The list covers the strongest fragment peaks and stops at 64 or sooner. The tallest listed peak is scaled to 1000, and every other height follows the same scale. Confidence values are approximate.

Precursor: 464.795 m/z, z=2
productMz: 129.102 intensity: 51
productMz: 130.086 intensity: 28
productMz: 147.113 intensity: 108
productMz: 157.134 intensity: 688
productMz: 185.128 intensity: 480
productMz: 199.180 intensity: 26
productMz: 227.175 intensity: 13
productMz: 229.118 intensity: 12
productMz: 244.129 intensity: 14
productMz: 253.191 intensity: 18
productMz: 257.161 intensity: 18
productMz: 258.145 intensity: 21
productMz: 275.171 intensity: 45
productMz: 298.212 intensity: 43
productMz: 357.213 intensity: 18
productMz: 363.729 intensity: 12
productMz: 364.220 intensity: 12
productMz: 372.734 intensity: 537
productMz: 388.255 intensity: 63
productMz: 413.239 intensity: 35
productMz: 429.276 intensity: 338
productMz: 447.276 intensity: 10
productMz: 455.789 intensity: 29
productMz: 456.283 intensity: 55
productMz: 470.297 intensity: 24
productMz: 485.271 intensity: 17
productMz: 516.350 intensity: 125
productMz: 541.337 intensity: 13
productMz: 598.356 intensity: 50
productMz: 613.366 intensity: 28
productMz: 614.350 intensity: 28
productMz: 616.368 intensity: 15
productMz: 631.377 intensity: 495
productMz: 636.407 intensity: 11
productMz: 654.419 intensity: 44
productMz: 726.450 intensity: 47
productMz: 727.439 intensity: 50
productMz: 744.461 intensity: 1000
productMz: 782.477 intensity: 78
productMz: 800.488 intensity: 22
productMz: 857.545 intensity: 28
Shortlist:
1. ALIDKLQK	secure
Modified residues: none
Theoretical neutral mass: 927.5753 Da
Intensity explained: 98%
Stretches of unproven order: none
Interpreted peaks: y1-H2O at 129.102 | y1-NH3 at 130.086 | y1 at 147.113 | a2 at 157.134 | b2 at 185.128 | int(LI-CO) at 199.180 | int(LI) at 227.175 | int(ID) at 229.118 | int(DK) at 244.129 | y2-H2O at 257.161 | y2-NH3 at 258.145 | y2 at 275.171 | b3 at 298.212 | int(IDK) at 357.213 | y6-H2O(2+) at 363.729 | y6-NH3(2+) at 364.220 | y6(2+) at 372.734 | y3 at 388.255 | b4 at 413.239 | y7(2+) at 429.276 | prec-H2O(2+) at 455.789 | prec-NH3(2+) at 456.283 | int(LIDK) at 470.297 | int(DKLQ) at 485.271 | y4 at 516.350 | b5 at 541.337 | y5-H2O at 613.366 | y5-NH3 at 614.350 | y5 at 631.377 | b6-H2O at 636.407 | b6 at 654.419 | y6-H2O at 726.450 | y6-NH3 at 727.439 | y6 at 744.461 | b7 at 782.477 | y7 at 857.545

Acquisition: Sample details: run type: standard. MS2 fragmentation method: HCD. Sample: chemically synthesised peptides.